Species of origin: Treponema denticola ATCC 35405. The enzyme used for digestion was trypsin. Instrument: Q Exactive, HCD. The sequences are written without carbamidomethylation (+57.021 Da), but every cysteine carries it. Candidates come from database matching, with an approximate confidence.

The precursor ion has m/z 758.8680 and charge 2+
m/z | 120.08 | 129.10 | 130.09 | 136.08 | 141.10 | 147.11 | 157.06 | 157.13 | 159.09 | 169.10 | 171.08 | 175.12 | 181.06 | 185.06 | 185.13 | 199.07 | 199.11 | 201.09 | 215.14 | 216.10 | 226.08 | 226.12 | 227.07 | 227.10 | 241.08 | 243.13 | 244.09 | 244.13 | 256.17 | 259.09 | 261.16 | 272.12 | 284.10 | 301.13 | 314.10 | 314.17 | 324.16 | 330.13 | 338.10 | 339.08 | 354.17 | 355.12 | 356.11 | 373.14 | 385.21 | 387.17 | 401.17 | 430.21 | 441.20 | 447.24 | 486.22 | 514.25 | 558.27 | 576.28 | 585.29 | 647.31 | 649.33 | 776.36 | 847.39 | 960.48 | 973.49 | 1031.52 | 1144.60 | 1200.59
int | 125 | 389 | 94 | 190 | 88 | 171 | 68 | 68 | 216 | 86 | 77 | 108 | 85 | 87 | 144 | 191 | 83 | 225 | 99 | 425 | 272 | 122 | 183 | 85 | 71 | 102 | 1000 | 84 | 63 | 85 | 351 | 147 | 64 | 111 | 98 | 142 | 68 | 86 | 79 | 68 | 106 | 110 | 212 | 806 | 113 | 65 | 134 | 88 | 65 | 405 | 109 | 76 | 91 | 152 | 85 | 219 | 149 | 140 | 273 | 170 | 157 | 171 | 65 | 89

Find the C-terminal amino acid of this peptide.
Residue: lysine (K).

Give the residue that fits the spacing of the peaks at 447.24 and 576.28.
Gap: 129.04 | Match: glutamate (E) | Residue mass: 129.04

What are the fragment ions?
129.10 y1-H2O; 130.09 y1-NH3; 147.11 y1; 157.13 int LA-CO; 159.09 imm. W; 185.13 int LA; 201.09 int AE; 215.14 int EL-CO; 216.10 a2; 226.08 b2-H2O; 227.07 b2-NH3; 241.08 int EE-H2O; 243.13 int EL; 244.09 b2; 244.13 y2-NH3; 256.17 int ALA; 259.09 int EE; 261.16 y2; 272.12 int AEA; 301.13 int WN; 314.17 int ELA; 330.13 int EAE; 355.12 b3-H2O; 356.11 b3-NH3; 373.14 b3; 385.21 int ALAE; 387.17 int AEW; 401.17 int AEAE; 430.21 y3-NH3; 447.24 y3; 486.22 b4; 558.27 y4-H2O; 576.28 y4; 647.31 y5; 776.36 y6; 847.39 y7; 960.48 y8; 1031.52 y9; 1144.60 y10

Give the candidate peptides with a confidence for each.
NEELALAEAEWNK 99%

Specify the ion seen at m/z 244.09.
The ion observed at m/z 244.09 is b2. It represents the first 2 residues (NE), charge 1+.

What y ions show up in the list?
y1, y2, y3, y4, y5, y6, y7, y8, y9 and y10.